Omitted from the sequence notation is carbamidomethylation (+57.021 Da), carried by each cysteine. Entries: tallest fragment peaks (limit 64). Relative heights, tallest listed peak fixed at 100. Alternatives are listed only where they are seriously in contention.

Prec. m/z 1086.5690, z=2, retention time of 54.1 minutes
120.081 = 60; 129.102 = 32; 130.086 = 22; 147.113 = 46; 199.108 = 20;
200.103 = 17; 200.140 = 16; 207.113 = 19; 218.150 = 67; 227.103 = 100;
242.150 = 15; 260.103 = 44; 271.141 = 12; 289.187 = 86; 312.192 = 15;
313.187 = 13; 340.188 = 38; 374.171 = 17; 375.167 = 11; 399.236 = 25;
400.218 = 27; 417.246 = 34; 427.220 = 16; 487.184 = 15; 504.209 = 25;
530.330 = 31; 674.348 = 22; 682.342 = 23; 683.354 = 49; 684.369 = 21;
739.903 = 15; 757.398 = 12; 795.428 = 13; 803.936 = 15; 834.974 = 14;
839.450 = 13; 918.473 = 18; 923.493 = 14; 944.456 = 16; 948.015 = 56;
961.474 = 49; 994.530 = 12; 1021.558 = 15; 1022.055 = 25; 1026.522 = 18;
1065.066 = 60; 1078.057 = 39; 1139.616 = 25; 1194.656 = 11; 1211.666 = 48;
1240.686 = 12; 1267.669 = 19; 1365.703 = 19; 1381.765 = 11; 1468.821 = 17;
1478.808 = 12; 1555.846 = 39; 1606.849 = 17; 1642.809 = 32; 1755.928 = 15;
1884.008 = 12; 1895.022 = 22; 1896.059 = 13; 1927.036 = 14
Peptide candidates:
1. [+43.0058]-SFPEISTRPPLGSTELQAAK (confidence 99%)
PTMs: carbamylation on the N-terminus | Monoisotopic mass: 2171.1222 Da | Error: +0.6 ppm | Intensity explained: 70% | Source protein: Lamina-associated polypeptide 2, isoform alpha (TMPO, P42166) | Protein positions: 223-242 | Species: Homo sapiens | Measured neutral mass: 2171.123 Da | Residues whose order the peaks leave open: T7-R8, P9-E15
Explained peaks: 120.081 -> F immonium; 129.102 -> y1-H2O; 130.086 -> y1-NH3; 147.113 -> y1; 199.108 -> internal-PE-CO; 200.103 -> internal-QA; 200.140 -> y2-H2O; 218.150 -> y2; 227.103 -> internal-PE; 242.150 -> internal-LQ; 260.103 -> b2-H2O; 271.141 -> internal-QAA; 289.187 -> y3; 313.187 -> internal-LQA; 340.188 -> internal-PEI; 374.171 -> internal-FPE; 375.167 -> b3; 399.236 -> y4-H2O; 400.218 -> y4-NH3; 417.246 -> y4; 427.220 -> internal-PEIS; 504.209 -> b4; 530.330 -> y5; 684.369 -> internal-PEISTR; 834.974 -> y16++; 944.456 -> b8-NH3; 948.015 -> y18++; 961.474 -> b8; 1021.558 -> y19++; 1022.055 -> y19++ isotope; 1078.057 -> prec-NH3++; 1211.666 -> y12; 1468.821 -> y14; 1555.846 -> y15; 1642.809 -> b15; 1895.022 -> y18

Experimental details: Origin (species): Homo sapiens. Sample conditions: clinical group: histologically normal; time: adult; material: monocytes; extract: basic reversed-phase peptide fractionation; method: basic reversed-phase fractionation, LTQ Orbitrap Elite; fraction: 26. Fragmentation: HCD.